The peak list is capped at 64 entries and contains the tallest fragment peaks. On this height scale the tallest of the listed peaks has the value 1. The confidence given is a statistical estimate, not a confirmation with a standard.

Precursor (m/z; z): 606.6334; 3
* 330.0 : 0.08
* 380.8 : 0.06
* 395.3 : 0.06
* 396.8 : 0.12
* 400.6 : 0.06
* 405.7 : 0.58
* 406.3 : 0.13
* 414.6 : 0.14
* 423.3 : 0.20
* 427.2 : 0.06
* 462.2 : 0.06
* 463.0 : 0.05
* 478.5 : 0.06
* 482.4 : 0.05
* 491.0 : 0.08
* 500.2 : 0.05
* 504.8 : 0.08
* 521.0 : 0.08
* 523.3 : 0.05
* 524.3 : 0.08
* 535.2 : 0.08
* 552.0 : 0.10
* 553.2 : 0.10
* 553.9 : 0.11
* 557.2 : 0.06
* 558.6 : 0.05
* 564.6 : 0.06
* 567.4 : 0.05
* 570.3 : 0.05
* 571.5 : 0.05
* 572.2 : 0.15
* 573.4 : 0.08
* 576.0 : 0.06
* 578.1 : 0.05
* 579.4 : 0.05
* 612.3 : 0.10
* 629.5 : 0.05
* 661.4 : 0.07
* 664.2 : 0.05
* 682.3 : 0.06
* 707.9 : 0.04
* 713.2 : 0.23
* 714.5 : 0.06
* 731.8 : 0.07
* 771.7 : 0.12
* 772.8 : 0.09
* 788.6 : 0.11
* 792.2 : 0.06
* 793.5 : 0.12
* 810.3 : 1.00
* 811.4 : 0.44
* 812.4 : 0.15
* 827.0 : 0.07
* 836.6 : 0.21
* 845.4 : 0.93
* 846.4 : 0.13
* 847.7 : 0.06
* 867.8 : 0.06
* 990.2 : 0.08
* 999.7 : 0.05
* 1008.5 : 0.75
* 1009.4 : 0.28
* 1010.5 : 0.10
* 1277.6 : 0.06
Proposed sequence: (+57.02)-ASRSLSEGYPTAQHEK [65%]; or another sequence or form [35%]
Precursor neutral mass: 1816.878 Da
Annotated peaks: 405.7 -> y7++ | 414.6 -> b8-H2O++ or b8-NH3++ | 423.3 -> b8++ | 504.8 -> b9++ | 523.3 -> y4-H2O | 524.3 -> y4-NH3 | 553.2 -> b10++ | 572.2 -> b5 | 573.4 -> b5 isotope | 612.3 -> y5 | 713.2 -> y6 | 771.7 -> b14++ | 810.3 -> y7 | 811.4 -> y7 isotope | 836.6 -> b15++ or y15-H2O++ | 845.4 -> b8 or y15++ | 1008.5 -> b9 | 1009.4 -> b9 isotope | 1277.6 -> b12

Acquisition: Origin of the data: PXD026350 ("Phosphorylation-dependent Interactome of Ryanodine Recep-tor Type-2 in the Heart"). The biological source of the sample is Mus musculus. The study maps proteins that bind the cardiac ryanodine receptor RyR2 in mouse ventricles and asks how phosphorylation at serine 2814 changes these interactions. Wild-type ventricular lysates were pulled down with anti-RyR2 antibody, IgG isotype control or beads only. Parallel anti-RyR2 pull-downs were done from wild-type, S2814A (non-phosphorylatable) and S2814D (phosphomimetic) knock-in mice. Recorded for this sample: material: heart ventricle lysate. Proteolysis was carried out with trypsin. Fragmentation was carried out by CID, with LTQ Orbitrap Discovery as the instrument. Expect fragment mass errors of up to 0.5 m/z.